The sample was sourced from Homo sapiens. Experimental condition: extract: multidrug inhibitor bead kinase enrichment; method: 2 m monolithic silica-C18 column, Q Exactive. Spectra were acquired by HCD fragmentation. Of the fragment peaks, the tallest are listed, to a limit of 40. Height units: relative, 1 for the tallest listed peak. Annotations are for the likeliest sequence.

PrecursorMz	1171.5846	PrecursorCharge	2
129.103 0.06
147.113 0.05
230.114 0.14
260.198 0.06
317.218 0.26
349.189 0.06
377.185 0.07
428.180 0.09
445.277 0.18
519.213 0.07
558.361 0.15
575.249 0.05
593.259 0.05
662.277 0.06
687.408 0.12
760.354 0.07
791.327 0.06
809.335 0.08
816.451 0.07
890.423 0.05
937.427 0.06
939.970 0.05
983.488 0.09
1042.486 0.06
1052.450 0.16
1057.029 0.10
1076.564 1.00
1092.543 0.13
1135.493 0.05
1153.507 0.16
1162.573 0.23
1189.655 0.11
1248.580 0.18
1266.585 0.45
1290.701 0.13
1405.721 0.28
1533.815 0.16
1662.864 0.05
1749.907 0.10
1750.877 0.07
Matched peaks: 147.113 y(1); 260.198 y(2); 317.218 y(3); 445.277 y(4); 558.361 y(5); 687.408 y(6); 816.451 y(7); 1076.564 y(9); 1189.655 y(10); 1290.701 y(11); 1405.721 y(12); 1533.815 y(13); 1662.864 y(14); 1749.907 y(15); 939.970 y(16)²⁺; 983.488 y(17)²⁺; 1057.029 y(18)²⁺; 1092.543 y(19)²⁺; 230.114 b(3); 377.185 b(4); 593.259 b(6); 809.335 b(8); 937.427 b(9); 1052.450 b(10); 1153.507 b(11); 1266.585 b(12); 129.103 y(1)-H2O; 575.249 b(6)-H2O; 662.277 b(7)-H2O; 791.327 b(8)-H2O; 1135.493 b(11)-H2O; 1248.580 b(12)-H2O; 349.189 a(4); 1162.573 p-H2O²⁺; 519.213 internal PYEE; 760.354 internal PYEELQ
Peptide: SAAFSESEKDTLPYEELQGLK (90%)
Calculated mass: 2341.1325 Da
Error: +9.4 ppm
Matched intensity: 95%
Bond coverage: 18 of 20
Species: Homo sapiens
Observed mass: 2341.155 Da
Stretches of unproven order: S1-A2, P13-Y14